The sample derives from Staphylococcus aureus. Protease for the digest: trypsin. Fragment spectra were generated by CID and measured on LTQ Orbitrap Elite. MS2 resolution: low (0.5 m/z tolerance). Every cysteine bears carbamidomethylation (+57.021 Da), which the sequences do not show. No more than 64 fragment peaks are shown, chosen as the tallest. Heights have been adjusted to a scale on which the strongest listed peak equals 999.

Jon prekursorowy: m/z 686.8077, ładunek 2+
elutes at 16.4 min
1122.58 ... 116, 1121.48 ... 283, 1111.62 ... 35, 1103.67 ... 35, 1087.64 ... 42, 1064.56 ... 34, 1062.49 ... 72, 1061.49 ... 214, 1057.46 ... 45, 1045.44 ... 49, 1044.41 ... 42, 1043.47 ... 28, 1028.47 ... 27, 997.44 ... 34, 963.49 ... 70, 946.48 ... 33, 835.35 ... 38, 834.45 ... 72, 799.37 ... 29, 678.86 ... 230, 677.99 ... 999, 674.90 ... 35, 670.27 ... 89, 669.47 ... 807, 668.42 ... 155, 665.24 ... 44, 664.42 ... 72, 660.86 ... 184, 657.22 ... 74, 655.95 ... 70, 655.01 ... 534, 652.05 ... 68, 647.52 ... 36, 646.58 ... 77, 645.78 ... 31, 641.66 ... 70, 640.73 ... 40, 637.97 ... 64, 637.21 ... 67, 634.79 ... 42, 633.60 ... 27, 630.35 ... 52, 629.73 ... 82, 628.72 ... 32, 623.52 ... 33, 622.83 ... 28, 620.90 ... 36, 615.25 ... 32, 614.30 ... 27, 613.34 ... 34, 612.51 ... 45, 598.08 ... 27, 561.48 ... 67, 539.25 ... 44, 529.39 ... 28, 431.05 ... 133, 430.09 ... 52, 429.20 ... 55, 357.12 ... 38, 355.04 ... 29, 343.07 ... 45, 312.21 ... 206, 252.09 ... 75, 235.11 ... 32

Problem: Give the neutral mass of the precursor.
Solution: Neutral mass = 2 × (m/z − 1.00728) = 1371.601 Da.

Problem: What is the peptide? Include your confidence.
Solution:
* NHGTEFLM(ox)DHR	0.99

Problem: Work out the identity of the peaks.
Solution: 312.21 is y2; 834.45 is y6; 963.49 is y7; 1064.56 is y8; 1121.48 is y9; 629.73 is y10²⁺; 252.09 is b2; 539.25 is b5; 799.37 is b7; 1061.49 is b9; 235.11 is b2-NH3; 668.42 is b6-H2O; 1043.47 is b9-H2O; 1044.41 is b9-NH3; 677.99 is p-H2O²⁺; 835.35 is y6 13C; 1062.49 is b9 13C; 1122.58 is y9 13C

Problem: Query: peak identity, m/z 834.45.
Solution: The peak at m/z 834.45 is y6: the last 6 residues (FLMDHR), charge 1+.

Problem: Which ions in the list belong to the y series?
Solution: y2, y6, y7, y8, y9 and y10.

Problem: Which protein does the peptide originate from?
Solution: Asparagine--tRNA ligase (asnS, P67571), residues 107 to 117.

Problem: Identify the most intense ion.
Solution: m/z 677.99 = p-H2O²⁺; the whole peptide after loss of water.